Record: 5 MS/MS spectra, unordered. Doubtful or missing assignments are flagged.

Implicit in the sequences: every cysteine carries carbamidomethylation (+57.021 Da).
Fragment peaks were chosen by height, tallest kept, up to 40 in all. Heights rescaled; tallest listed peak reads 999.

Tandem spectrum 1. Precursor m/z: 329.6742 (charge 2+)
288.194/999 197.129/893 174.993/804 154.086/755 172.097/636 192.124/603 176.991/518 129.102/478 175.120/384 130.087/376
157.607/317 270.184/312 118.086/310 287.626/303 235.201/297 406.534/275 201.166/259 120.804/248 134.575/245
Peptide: no reliable match

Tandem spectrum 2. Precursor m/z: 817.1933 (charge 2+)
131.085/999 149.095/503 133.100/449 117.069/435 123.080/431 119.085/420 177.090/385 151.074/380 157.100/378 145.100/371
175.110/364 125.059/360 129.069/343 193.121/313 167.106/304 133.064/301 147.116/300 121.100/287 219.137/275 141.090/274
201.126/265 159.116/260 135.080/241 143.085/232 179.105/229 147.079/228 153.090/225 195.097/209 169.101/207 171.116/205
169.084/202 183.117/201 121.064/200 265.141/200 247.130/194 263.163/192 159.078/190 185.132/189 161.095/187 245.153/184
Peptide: not identified

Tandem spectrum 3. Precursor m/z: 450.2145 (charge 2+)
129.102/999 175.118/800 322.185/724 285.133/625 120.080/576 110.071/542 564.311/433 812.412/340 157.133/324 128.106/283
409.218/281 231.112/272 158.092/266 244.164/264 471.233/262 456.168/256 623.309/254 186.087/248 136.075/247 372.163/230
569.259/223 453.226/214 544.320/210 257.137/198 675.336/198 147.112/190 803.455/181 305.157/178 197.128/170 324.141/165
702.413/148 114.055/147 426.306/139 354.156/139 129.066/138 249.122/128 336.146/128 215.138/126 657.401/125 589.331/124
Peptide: EFDVSFR
Probability correct: 60%
Alternative assignments: something else, 40%
Peak assignments: y1 at 175.118, y2 at 322.185, y3 at 409.218, y5 at 623.309, y1-NH3 at 158.092, y2-NH3 at 305.157, a2 at 249.122, immonium F at 120.080

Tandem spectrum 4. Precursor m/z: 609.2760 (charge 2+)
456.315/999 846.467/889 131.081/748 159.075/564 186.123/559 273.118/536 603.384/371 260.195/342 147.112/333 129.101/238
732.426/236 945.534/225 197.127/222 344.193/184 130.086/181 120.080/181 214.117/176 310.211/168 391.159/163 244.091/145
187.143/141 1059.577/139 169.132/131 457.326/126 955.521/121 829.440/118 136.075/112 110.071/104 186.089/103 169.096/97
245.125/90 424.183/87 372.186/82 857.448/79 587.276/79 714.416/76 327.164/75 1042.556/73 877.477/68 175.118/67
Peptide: unassigned

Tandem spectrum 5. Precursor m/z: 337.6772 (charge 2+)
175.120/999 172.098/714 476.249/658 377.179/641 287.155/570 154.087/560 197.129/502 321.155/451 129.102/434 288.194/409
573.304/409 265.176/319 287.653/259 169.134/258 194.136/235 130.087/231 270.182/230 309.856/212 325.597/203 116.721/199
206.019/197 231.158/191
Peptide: no peptide assigned

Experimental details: Biological source: Homo sapiens. The study asks how the expression level of the dominant keratin 14 R125P mutation, which causes epidermolysis bullosa simplex, reshapes the adhesome and matrisome. Integrin adhesion complexes were isolated from isogenic human keratinocyte lines expressing defined ratios of wild-type and mutant K14 and quantified by label-free spectral-count proteomics. Sample details: material: integrin adhesion complexes from keratinocytes; time: 72 h culture; extract: DTBP-crosslinked integrin adhesion complex isolation, in-gel trypsin digestion. Proteins were proteolysed with trypsin. The data come from Q Exactive HF.